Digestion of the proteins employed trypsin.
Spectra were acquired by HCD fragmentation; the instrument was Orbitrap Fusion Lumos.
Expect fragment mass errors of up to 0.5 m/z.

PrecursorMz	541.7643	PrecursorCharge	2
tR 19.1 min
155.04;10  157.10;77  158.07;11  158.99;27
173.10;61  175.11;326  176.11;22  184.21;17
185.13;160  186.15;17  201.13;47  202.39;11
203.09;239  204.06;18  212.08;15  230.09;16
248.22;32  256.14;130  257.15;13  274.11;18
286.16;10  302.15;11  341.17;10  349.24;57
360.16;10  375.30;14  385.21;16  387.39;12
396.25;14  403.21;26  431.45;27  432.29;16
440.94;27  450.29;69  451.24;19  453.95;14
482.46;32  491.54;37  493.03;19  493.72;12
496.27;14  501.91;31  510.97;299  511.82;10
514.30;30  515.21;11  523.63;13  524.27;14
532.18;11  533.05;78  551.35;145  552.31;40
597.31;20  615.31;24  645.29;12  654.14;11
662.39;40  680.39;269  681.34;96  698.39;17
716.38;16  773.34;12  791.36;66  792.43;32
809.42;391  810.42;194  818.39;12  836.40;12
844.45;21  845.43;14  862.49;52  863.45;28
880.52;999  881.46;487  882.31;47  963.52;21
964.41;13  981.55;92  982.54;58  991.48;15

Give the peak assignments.
880.52  y8
881.46  y8 13C
809.42  y7
175.11  a2
680.39  y6
203.09  b2
810.42  y7 13C
185.13  b2-H2O
551.35  y5
256.14  b3-H2O
681.34  y6 13C
981.55  y9
450.29  y4
791.36  y7-H2O
982.54  y9 13C
349.24  y3
862.49  y8-H2O
662.39  y6-H2O
552.31  y5 13C
248.22  y2
514.30  b5-H2O
440.94  y8++
403.21  b4
615.31  b6-H2O
963.52  y9-H2O
451.24  y4 13C
964.41  y9-H2O 13C
515.21  b5-H2O 13C

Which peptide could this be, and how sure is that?
TTAEETTTTK - 99%

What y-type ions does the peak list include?
y2, y3, y4, y5, y6, y7, y8 and y9.